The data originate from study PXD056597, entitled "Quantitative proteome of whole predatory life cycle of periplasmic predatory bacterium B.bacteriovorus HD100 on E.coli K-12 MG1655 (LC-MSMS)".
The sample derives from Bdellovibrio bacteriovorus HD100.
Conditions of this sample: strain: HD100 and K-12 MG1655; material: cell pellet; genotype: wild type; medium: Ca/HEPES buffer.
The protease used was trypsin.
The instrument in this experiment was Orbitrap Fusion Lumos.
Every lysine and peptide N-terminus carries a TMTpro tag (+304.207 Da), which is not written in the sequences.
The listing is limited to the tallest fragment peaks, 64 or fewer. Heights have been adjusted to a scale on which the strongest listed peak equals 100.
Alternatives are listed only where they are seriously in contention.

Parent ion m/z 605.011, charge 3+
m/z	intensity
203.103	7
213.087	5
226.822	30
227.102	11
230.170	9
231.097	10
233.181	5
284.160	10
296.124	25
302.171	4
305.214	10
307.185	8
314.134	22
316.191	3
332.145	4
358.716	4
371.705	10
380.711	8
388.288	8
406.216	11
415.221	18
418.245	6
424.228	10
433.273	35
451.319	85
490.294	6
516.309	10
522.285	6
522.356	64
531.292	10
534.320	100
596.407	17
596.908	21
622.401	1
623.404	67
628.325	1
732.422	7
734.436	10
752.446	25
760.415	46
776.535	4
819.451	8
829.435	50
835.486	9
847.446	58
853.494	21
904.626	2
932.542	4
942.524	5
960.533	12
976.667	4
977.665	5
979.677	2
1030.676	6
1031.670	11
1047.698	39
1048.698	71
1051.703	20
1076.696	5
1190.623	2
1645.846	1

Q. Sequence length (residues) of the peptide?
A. It has 11 residues.

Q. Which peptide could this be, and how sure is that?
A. QTPESITETAK, confident, 99%

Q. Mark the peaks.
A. b2 = 534.320 | y1 = 451.319 | y3 = 623.404 | y2 = 522.356 | b5 = 847.446 | b5-H2O = 829.435 | b4 = 760.415 | b1 = 433.273 | internal-PES-H2O = 296.124 | y4 = 752.446 | internal-PES = 314.134 | y5 = 853.494 | b6 = 960.533 | internal-PE = 227.102 | b2-H2O = 516.309 | internal-TE = 231.097 | internal-SIT-H2O = 284.160 | y4-H2O = 734.436 | whole tag = 305.214 | y5-H2O = 835.486 | a5 = 819.451 | internal-TE-CO = 203.103 | a4 = 732.422 | y5-H2O²⁺ = 418.245 | b6-H2O = 942.524 | internal-TE-H2O = 213.087 | internal-SIT = 302.171 | internal-TET = 332.145 | a6 = 932.542 | b8 = 1190.623

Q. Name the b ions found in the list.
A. b1, b2, b4, b5, b6 and b8.

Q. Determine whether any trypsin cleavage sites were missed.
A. Zero.

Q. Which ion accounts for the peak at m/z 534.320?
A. The ion b2 gives the peak at m/z 534.320; it corresponds to the first 2 residues (QT), charge 1+.